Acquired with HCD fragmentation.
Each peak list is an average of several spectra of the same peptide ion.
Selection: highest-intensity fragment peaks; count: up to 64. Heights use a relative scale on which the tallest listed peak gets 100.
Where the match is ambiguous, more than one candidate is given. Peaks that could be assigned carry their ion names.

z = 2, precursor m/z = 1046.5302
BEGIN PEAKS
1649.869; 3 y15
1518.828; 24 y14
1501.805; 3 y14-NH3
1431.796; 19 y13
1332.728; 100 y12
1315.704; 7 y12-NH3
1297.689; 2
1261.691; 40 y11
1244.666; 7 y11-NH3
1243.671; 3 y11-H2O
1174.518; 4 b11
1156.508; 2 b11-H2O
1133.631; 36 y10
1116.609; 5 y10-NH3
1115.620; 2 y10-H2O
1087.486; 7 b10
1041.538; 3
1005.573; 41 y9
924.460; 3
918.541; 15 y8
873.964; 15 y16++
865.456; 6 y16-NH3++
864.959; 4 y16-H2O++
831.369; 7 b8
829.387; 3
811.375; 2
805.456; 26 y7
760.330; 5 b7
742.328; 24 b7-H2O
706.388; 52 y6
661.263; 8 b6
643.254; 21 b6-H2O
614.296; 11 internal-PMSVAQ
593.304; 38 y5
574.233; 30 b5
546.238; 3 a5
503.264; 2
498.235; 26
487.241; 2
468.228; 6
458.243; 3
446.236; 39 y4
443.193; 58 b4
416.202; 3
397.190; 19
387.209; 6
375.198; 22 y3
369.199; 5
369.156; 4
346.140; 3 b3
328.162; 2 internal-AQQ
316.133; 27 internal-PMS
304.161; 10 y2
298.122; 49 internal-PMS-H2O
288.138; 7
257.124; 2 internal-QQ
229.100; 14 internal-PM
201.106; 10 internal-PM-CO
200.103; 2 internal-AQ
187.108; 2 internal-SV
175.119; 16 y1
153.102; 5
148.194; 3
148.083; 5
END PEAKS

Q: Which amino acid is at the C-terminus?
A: Arginine (R).

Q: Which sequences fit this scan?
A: Q[-17.0265]YAPMSVAQQSLVLFAAER
Estimated confidence: near certain

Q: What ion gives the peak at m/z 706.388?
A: At m/z 706.388 the ion is y6, which denotes the last 6 residues (LFAAER), charge 1+.